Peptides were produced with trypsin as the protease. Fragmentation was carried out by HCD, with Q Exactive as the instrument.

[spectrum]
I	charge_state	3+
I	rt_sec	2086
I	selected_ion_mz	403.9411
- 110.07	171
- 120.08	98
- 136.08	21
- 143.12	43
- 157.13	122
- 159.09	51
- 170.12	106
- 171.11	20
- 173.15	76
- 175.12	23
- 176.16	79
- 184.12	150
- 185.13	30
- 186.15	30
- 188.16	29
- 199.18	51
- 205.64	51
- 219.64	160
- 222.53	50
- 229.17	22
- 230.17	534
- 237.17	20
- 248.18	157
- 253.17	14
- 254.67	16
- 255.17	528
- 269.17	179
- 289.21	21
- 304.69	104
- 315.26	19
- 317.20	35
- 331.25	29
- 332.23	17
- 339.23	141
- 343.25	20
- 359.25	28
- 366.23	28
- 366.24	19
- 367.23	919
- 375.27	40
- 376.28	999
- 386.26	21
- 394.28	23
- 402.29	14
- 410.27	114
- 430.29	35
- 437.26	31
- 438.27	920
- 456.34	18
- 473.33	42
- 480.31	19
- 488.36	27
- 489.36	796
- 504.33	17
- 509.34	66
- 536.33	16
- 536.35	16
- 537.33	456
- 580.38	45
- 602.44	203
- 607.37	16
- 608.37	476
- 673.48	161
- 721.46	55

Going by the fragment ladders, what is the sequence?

Precursor m/z 403.9411 at 3+ works out to 1208.801 Da neutral mass.

y series read C-terminus first; origin at water plus a proton (19.018):
y1 376.28: +357.26 = K(+229.16)
y2 489.36: +113.08 = L/I
y3 602.44: +113.08 = L/I
y4 673.48: +71.04 = A
Step from the last y ion to MH+: 536.33 = unidentified residues

b ladder as read from the N-terminus, with a proton (1.007) as the base:
b1 367.23: +366.22 = H with the terminal +229.16
b2 438.27: +71.04 = A
b3 537.33: +99.06 = V
b4 608.37: +71.04 = A
b5 721.46: +113.09 = L/I
Subtract the last b ion from the whole peptide (MH+, less water): 470.34 = possibly K(+229.16) + L/I (order not shown)

The match is (+229.16)-HAVALLK(+229.16) (calculated mass 1208.801 Da). Caveat: nothing in these steps tells L from I.

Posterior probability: 98%
Fragment matches: 110.07 (imm. H), 143.12 (internal-AV-CO), 157.13 (internal-AL-CO), 171.11 (internal-AV), 184.12 (b1++), 185.13 (internal-AL), 219.64 (b2++), 230.17 (intact tag), 269.17 (b3++), 304.69 (b4++), 339.23 (a1), 359.25 (y1-NH3), 367.23 (b1), 376.28 (y1), 410.27 (a2), 438.27 (b2), 489.36 (y2), 509.34 (a3), 537.33 (b3), 580.38 (a4), 602.44 (y3), 608.37 (b4), 673.48 (y4), 721.46 (b5)